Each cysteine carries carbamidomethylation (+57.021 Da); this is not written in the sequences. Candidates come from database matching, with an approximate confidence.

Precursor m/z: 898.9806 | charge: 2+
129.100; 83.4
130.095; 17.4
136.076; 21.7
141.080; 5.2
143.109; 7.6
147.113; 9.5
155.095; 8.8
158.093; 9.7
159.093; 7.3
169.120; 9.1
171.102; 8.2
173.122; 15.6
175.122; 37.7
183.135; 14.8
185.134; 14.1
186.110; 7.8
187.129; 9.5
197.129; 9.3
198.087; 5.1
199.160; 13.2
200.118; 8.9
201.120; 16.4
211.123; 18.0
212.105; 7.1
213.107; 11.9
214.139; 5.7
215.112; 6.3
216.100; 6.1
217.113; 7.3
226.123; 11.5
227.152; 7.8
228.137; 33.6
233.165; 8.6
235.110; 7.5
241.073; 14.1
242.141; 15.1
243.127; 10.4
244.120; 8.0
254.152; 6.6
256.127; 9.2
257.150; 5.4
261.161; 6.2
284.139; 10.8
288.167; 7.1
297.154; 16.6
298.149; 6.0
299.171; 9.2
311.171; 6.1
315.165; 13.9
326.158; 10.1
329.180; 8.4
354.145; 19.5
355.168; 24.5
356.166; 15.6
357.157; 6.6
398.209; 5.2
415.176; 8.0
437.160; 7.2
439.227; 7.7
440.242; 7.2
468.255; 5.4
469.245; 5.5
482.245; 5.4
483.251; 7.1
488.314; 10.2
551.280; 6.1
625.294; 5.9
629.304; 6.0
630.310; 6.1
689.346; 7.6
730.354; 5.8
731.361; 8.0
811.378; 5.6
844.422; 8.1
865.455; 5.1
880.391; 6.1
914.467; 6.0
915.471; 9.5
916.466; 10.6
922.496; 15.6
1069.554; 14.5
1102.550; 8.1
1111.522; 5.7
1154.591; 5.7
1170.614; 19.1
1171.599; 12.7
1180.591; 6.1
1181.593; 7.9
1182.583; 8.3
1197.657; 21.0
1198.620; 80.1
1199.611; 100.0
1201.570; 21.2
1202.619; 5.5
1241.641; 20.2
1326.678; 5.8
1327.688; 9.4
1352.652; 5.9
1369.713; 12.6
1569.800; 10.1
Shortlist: {"VQSLQATFGTFESLLR": "confident"}
PTMs: none | Calculated monoisotopic mass: 1795.9468 Da | Precursor error: -0.1 ppm | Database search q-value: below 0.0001 | Organism: Mus musculus | Precursor neutral mass: 1795.947 Da | Residues the ladder does not order: V1-Q2, G9-F11, S13-L15
Identified fragments:
158.093	y1-NH3
175.122	y1
228.137	b2
297.154	b3-H2O
315.165	b3
488.314	y4
914.467	b9-H2O
915.471	b9-NH3
922.496	y8
1069.554	y9
1170.614	y10
1180.591	b11
1181.593	b11 isotope
1241.641	y11
1369.713	y12
1569.800	y14

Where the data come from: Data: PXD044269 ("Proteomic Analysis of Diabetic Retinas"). Sampled organism(s): Mus musculus. The sample: strain: C57BL/6J; material: retina; extract: global proteome (no glycan enrichment). Protein digestion was performed with trypsin. What were the spectra measured on? LTQ Orbitrap Velos.